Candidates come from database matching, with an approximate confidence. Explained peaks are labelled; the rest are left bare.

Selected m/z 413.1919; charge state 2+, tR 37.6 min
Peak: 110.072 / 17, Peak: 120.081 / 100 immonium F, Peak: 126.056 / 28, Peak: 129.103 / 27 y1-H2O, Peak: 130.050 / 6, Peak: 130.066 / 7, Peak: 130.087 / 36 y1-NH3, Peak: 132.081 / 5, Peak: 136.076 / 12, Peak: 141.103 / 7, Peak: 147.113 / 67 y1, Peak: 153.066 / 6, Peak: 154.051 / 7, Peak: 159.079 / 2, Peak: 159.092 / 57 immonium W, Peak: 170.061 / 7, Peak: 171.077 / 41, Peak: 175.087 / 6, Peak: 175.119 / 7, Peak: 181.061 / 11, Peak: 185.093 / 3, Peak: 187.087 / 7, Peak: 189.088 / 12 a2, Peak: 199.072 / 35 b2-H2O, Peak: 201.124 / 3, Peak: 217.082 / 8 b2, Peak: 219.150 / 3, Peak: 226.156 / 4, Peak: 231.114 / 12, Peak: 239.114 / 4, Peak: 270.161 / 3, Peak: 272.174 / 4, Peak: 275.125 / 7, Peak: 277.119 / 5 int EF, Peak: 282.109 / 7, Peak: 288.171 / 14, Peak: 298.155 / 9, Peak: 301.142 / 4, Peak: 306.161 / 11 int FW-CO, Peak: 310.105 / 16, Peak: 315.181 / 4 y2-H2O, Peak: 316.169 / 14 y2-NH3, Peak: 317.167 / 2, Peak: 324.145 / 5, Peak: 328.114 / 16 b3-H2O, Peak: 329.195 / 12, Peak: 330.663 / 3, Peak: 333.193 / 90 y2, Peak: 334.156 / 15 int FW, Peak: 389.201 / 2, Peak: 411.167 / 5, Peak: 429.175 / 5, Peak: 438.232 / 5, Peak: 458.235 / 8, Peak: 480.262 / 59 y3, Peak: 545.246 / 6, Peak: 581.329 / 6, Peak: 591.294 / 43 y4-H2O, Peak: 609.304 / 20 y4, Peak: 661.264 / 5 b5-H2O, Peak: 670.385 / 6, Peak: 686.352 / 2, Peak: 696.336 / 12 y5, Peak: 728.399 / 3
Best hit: ESEFWK
ID confidence: secure
Modifications: none
Precursor error: -1.5 ppm
Share of listed intensity explained: 65%
From protein: Polycomb group RING finger protein 5 (PCGF5, Q86SE9)
Location: 94-99
Taxon: Homo sapiens

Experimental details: The sample was prepared from Homo sapiens. Peptides were generated by digestion with trypsin. Peptides were fragmented with HCD.